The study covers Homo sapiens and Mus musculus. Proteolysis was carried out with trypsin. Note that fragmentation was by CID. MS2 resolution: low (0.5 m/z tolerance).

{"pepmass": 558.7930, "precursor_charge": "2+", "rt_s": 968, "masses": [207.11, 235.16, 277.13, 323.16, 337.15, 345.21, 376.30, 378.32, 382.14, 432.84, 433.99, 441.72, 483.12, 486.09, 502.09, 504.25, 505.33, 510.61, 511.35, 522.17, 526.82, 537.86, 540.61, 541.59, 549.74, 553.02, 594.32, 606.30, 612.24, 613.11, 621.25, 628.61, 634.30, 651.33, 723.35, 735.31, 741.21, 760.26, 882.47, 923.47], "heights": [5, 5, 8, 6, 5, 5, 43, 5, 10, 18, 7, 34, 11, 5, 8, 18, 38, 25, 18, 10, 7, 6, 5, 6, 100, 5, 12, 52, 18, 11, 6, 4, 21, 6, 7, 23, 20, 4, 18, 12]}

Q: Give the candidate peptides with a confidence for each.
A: AYFETEK(tmt) [high, 99%]

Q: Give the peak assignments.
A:
precursor-18^2 549.74
y3 606.30
y1 376.30
y2 505.33
y5^2 441.72
y4 735.31
b6 741.21
y5 882.47
b5 612.24
y5-18^2 432.84
b5-18 594.32
b3 382.14
b6-18 723.35
b2 235.16
a2 207.11

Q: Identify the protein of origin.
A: Eukaryotic peptide chain release factor GTP-binding subunit ERF3A (GSPT1, P15170, Homo sapiens), residues 145 to 151 (other genes whose proteins hold it: 2).

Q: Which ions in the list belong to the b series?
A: b2, b3, b5 and b6.

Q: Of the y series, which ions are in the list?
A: y1, y2, y3, y4 and y5.